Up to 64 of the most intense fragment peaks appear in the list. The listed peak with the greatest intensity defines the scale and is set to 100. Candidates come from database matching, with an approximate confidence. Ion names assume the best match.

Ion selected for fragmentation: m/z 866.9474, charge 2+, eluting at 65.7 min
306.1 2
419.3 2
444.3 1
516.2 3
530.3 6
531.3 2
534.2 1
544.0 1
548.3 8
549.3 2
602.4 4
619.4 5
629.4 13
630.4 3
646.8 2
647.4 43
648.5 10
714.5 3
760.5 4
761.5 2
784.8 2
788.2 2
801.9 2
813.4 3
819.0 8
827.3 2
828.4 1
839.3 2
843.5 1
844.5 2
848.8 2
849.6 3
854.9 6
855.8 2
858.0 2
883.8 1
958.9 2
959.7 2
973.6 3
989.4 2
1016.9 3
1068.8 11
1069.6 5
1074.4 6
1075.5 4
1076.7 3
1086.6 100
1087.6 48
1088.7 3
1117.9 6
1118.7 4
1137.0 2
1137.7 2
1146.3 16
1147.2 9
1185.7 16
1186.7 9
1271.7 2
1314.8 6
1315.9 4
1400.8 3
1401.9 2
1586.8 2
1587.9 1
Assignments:
- 419.3: b4
- 530.3: b5-H2O
- 531.3: b5-H2O 13C
- 548.3: b5
- 549.3: b5 13C
- 619.4: a6
- 629.4: b6-H2O or y5-H2O
- 647.4: y5 or b6
- 714.5: y12++
- 760.5: y6
- 761.5: y6 13C
- 843.5: y7-H2O
- 973.6: b9
- 1068.8: b10-H2O
- 1086.6: y9
- 1087.6: y9 13C
- 1185.7: y10
- 1186.7: y10 13C
- 1271.7: b12
- 1314.8: y11
- 1315.9: y11 13C
- 1400.8: b13
- 1401.9: b13 13C
- 1586.8: b14
- 1587.9: b14 13C
Match: TGFLEVPQTIGQEWK, 99%
Formula: C80H121N19O24
Theoretical neutral mass: 1731.8832 Da
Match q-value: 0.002
Peptide ends: one end was not made by the enzyme
Order not fixed by the main ion series: T1-F3, P7-T9, I10-Q12

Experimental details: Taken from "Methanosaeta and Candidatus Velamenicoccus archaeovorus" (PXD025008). Conditions of this sample: run type: fraction series; organism: Methanosaeta and Candidatus Velamenicoccus archaeovorus (enrichment culture); material: cells; medium: methanogenic medium with limonene as carbon source; fraction: gel slice 10. The digest was prepared with trypsin. Spectra were acquired by CID fragmentation; the instrument was LTQ Orbitrap Velos. Low-resolution MS/MS; allow 0.5 m/z on fragment masses.